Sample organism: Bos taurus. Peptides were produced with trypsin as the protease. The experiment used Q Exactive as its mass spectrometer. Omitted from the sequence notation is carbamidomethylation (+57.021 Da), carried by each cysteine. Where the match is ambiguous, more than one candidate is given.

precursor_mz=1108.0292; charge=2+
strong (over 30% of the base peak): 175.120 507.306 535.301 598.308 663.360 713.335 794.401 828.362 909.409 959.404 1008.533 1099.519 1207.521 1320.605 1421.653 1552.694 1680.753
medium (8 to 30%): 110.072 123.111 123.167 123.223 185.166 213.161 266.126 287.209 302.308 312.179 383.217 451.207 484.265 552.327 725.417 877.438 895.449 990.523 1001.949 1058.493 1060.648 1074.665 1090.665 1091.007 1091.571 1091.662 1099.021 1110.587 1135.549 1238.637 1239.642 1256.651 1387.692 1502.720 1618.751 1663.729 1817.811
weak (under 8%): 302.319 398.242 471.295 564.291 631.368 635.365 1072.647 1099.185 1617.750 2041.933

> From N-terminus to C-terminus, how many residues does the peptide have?
A total of 19 residues.

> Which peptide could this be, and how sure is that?
VLGQHQMTITFMN[+0.9840]DNTAHR (confidence 0.99)

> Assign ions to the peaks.
175.12 -> y1, 312.18 -> y2, 383.22 -> y3, 484.27 -> y4, 598.31 -> y5, 713.34 -> y6, 828.36 -> y7, 959.40 -> y8, 1207.52 -> y10, 1320.61 -> y11, 1421.65 -> y12, 1552.69 -> y13, 1680.75 -> y14, 1817.81 -> y15, 909.41 -> y15(2+), 1001.95 -> y17(2+), 1058.49 -> y18(2+), 213.16 -> b2, 398.24 -> b4, 535.30 -> b5, 663.36 -> b6, 794.40 -> b7, 895.45 -> b8, 1008.53 -> b9, 1256.65 -> b11, 1387.69 -> b12, 1502.72 -> b13, 1617.75 -> b14, 1663.73 -> y14-17, 877.44 -> b8-18, 990.52 -> b9-18, 1091.57 -> b10-18, 1238.64 -> b11-18, 185.17 -> a2, 507.31 -> a5, 635.37 -> a6, 1099.02 -> precursor-18(2+), 1099.52 -> precursor-17(2+), 266.13 -> QH internal, 451.21 -> GQHQ internal, 110.07 -> imm(H), 1239.64 -> b11-18 isotope, 1618.75 -> b14 isotope

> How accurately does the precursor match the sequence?
Calculated m/z 1108.0228 implies an error of +5.8 ppm.

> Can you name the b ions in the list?
b2, b4, b5, b6, b7, b8, b9, b11, b12, b13 and b14.

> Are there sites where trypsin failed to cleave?
There are none.